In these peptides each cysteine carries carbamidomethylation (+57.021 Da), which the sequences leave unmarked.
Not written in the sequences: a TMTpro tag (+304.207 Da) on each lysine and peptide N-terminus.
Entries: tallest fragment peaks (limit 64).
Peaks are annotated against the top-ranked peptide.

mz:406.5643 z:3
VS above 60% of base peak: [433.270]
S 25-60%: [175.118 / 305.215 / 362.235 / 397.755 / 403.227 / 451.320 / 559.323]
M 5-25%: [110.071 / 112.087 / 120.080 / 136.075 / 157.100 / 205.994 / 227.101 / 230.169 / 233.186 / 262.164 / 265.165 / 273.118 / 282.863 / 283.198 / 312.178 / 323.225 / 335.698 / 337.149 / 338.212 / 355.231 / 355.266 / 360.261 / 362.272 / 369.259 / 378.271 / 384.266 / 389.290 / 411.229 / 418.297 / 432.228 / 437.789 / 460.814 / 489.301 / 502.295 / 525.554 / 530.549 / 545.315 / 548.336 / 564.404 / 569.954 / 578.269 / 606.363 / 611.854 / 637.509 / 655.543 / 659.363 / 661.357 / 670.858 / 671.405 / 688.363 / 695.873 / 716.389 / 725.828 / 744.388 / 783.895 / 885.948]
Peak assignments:
mz,ion
175.118,y1 +R
403.227,y3 +ID
502.295,y4 +V
559.323,y5 +G
688.363,y6 +E
362.235,b1 +G
433.270,b2 +A
659.363,b4 +PE
716.389,b5 +G
273.118,y2-17
112.087,R-17 immonium
305.215,intact tag
Putative peptide: GAPEGVIDR
Estimated probability: 99%
Alternative assignments: none close
Modified residues: only the fixed ones
Theoretical neutral mass: 1216.6736 Da
Bonds covered: 7 of 8
Measured neutral mass: 1216.671 Da
Order taken from the database: I7-D8

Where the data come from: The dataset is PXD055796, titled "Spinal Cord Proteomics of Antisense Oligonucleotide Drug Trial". Organism: Homo sapiens. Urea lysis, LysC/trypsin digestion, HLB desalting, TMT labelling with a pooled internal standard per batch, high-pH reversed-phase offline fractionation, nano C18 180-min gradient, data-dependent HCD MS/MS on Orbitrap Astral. The sample: run type: fraction series; material: spinal cord tissue; extract: high-pH reversed-phase peptide fraction; fraction: 43. Proteins were digested with trypsin. Peptides were fragmented with HCD and the spectra were recorded on Orbitrap Astral.